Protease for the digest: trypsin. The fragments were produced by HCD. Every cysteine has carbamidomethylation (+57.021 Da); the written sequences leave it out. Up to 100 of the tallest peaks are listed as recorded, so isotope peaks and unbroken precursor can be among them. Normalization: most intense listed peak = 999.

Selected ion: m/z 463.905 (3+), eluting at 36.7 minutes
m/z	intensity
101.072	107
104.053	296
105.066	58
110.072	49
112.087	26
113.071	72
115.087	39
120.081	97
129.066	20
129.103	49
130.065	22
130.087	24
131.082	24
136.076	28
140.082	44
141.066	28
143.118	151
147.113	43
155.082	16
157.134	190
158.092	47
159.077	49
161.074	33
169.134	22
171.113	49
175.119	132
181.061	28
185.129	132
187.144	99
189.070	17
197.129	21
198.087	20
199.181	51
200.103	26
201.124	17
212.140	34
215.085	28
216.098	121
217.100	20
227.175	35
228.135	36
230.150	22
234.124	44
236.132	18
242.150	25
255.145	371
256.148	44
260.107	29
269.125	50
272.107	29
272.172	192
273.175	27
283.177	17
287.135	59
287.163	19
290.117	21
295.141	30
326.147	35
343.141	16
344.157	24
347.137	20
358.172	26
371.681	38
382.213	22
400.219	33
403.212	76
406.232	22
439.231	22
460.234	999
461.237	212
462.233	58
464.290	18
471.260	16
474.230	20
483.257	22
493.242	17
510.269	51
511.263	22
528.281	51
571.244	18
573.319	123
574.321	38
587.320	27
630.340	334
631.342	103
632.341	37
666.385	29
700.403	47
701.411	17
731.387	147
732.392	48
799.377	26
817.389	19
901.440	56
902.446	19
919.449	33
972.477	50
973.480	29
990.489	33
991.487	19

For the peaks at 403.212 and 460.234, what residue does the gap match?
With a residue mass of 57.021, glycine (G) matches the gap of 57.022.

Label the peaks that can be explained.
101.072 (Imm-Q), 104.053 (Imm-M), 112.087 (Imm-R-17), 129.066 (int(AG)), 131.082 (int(AS-28)), 141.066 (int(AS-18)), 143.118 (int(GI-28)), 157.134 (a2), 158.092 (y1-17), 159.077 (int(AS)), 161.074 (int(GM-28)), 171.113 (int(GI)), 175.119 (y1), 185.129 (b2), 189.070 (int(GM)), 198.087 (int(SQ-18)), 200.103 (int(QA)), 216.098 (int(SQ)), 217.100 (int(SQ) 13C), 228.135 (int(GIG)), 255.145 (y2-17), 256.148 (y2-17 13C), 260.107 (int(AGM)), 269.125 (int(ASQ-18)), 272.107 (int(GMT-18)), 272.172 (y2), 273.175 (y2 13C), 287.135 (int(ASQ)), 287.163 (y5^2), 290.117 (int(GMT)), 344.157 (int(SQAG)), 347.137 (int(GMTG)), 358.172 (int(ASQA)), 382.213 (b4-18), 400.219 (b4), 403.212 (y3), 460.234 (y4), 461.237 (y4 13C), 471.260 (b5), 510.269 (b6-18), 528.281 (b6), 573.319 (y5), 574.321 (y5 13C), 630.340 (y6), 631.342 (y6 13C), 632.341 (y6 13C2), 731.387 (y7), 732.392 (y7 13C), 799.377 (b9-18), 817.389 (b9), 901.440 (y9-18), 902.446 (y9-18 13C), 919.449 (y9), 972.477 (y10-18), 973.480 (y10-18 13C), 990.489 (y10), 991.487 (y10 13C)

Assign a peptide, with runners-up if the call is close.
LASQAGMTGIGMPR
Est. probability: 99%
Next best: nothing close

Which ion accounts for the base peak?
mz=460.234; ion=y4; description=the last 4 residues (GMPR), charge 1+

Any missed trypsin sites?
Zero missed sites.

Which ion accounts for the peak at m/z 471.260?
The peak at m/z 471.260 comes from b5, that is, the first 5 residues (LASQA), charge 1+.